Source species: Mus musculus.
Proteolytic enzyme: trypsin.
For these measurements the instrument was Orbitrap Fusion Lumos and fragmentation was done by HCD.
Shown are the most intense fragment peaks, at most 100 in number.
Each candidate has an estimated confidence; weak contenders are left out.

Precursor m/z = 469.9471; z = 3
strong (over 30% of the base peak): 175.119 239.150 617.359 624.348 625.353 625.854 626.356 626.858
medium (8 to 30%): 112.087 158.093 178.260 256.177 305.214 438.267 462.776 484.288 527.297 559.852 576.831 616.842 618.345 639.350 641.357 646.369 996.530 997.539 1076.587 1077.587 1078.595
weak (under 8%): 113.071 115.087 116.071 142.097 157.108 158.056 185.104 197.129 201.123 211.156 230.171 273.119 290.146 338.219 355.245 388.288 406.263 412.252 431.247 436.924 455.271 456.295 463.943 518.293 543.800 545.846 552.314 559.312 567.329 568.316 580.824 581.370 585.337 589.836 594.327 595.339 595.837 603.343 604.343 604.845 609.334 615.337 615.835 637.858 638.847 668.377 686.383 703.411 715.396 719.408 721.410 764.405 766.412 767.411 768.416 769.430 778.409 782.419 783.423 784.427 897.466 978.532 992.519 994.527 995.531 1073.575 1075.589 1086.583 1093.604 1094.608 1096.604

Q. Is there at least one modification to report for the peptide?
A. Yes, the peptide bears a TMTpro tag on K7.

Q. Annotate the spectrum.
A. y1 (175.119) | y2 (290.146) | y4²⁺ (412.252) | y5²⁺ (462.776) | y6²⁺ (527.297) | y7²⁺ (576.831) | y8³⁺ (436.924) | b2 (256.177) | b3 (355.245) | b4 (484.288) | b5 (585.337) | b6 (686.383) | b7²⁺ (559.852) | b8²⁺ (617.359) | y1-H2O (157.108) | y1-NH3 (158.093) | y2-NH3 (273.119) | y6-H2O²⁺ (518.293) | y8-NH3²⁺ (646.369) | b2-NH3 (239.150) | b3-NH3 (338.219) | b5-H2O (567.329) | b5-NH3 (568.316) | b6-H2O (668.377) | a4 (456.295) | precursor-H2O³⁺ (463.943) | R-NH3 immonium (112.087) | cleaved tag (305.214)

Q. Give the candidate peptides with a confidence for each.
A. VRVETTK[+304.2071]DR
P(correct): 0.99